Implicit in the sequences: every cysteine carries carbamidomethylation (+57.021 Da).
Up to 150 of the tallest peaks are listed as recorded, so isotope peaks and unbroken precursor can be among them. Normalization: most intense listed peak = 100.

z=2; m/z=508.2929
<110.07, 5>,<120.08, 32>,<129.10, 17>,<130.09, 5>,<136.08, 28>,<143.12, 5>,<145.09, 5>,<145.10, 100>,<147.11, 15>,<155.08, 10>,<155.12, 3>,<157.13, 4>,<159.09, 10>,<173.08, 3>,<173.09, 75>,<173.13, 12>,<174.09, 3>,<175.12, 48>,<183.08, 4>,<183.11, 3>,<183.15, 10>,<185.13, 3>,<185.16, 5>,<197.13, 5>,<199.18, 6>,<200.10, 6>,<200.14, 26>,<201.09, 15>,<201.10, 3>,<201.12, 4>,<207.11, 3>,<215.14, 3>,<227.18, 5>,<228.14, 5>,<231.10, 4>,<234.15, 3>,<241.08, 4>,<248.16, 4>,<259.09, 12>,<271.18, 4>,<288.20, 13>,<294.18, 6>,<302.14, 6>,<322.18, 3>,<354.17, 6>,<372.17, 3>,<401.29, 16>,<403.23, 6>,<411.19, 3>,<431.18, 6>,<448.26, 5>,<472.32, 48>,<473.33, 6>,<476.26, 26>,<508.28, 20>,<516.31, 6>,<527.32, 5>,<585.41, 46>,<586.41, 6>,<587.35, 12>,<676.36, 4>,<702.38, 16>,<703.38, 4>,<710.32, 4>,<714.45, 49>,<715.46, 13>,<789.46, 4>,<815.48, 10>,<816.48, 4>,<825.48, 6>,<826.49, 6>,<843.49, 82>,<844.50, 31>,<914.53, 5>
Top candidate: TAEEIALLR
Conf.: secure, 99%
Next best: none in contention
PTMs: none
Elemental formula: C44H78N12O15
Calculated monoisotopic mass: 1014.5710 Da
Bond coverage: 8 of 8
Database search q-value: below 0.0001
From protein: Eukaryotic translation initiation factor 3 subunit L (A0A3Q7IL38)
Protein positions: 162-170
Neutral mass: 1014.571 Da
Residues whose order the peaks leave open: none
Peaks accounted for: a2 = 145.10; b2-H2O = 155.08; internal IA-CO = 157.13; b2 = 173.09; b2 iso1 = 174.09; y1 = 175.12; internal AE-H2O = 183.08; internal IA = 185.13; internal LL-CO = 199.18; internal AE = 201.09; internal LL = 227.18; internal EE-CO = 231.10; internal EE-H2O = 241.08; internal EE = 259.09; y2-NH3 = 271.18; y2 = 288.20; b3 = 302.14; y3 = 401.29; b4 = 431.18; y4 = 472.32; y4 iso1 = 473.33; y5 = 585.41; y5 iso1 = 586.41; y6 = 714.45; y6 iso1 = 715.46; y7-H2O = 825.48; y7-H2O iso1 = 826.49; y7 = 843.49; y7 iso1 = 844.50; y8 = 914.53

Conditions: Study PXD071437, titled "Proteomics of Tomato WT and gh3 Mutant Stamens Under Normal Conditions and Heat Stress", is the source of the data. Taxonomy: Solanum lycopersicum. Peptides were generated by digestion with trypsin. The instrument in this experiment was Q Exactive.